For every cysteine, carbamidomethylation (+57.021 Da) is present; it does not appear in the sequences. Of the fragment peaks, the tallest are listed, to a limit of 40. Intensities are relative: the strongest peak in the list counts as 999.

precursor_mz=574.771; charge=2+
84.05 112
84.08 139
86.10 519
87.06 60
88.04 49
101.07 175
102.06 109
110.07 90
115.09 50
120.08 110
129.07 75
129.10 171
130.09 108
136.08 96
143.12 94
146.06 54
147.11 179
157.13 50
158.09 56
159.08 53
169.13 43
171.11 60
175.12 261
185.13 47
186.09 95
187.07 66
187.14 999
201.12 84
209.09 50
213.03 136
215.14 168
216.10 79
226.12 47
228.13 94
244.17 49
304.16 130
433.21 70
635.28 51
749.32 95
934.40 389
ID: TLGQNW[Oxidation]EER
How sure: high
Close rivals: -
Formula: C48H73N15O18
Monoisotopic mass: 1147.5258 Da
Observed mass: 1147.527 Da
Residues the ladder does not order: T1-L2, G3-Q4
Fragment assignments:
175.12 → y1
304.16 → y2
433.21 → y3
635.28 → y4
749.32 → y5
934.40 → y7
215.14 → b2
158.09 → y1-NH3
187.14 → a2
244.17 → a3
143.12 → int LG-CO
171.11 → int LG
186.09 → int GQ
84.05 → Imm-E-H2O
86.10 → Imm-L/I
87.06 → Imm-N
101.07 → Imm-Q
102.06 → Imm-E

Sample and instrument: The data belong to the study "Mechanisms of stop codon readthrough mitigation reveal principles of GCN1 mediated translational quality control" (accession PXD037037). Organisms in this study: Caenorhabditis elegans and Homo sapiens. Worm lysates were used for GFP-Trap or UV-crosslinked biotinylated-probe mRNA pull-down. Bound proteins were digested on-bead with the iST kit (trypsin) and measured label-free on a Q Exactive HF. The digesting enzyme was trypsin. Mass spectrometer Q Exactive HF, fragmentation HCD.